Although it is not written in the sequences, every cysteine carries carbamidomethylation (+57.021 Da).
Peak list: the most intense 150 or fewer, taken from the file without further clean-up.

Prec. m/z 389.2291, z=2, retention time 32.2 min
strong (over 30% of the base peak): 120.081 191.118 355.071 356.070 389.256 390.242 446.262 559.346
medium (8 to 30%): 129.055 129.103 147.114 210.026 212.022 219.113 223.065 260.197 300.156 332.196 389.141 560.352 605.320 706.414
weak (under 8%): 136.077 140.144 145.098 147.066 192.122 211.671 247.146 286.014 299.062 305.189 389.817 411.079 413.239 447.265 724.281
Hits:
* AFLGELK | 75%
* other | 25%
Observed mass: 776.444 Da
Labelled peaks:
- 120.081: Imm-F
- 129.103: y1-H2O+
- 147.114: y1+
- 191.118: a2+
- 192.122: a2+ iso1
- 219.113: b2+
- 260.197: y2+
- 300.156: internal-LGE
- 332.196: b3+
- 413.239: internal-LGEL
- 446.262: y4+
- 447.265: y4+ iso1
- 559.346: y5+
- 560.352: y5+ iso1
- 706.414: y6+

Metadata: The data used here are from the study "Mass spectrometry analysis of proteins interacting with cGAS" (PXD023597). This sample is of Homo sapiens origin. Conditions of this sample: strain: HEK293A; material: cell lysate immunoprecipitate; extract: S-protein agarose pull-down, SDS-PAGE gel slices, trypsin digest. Cleaved with trypsin. Tandem mass spectra were obtained on LTQ Orbitrap Elite by means of HCD fragmentation.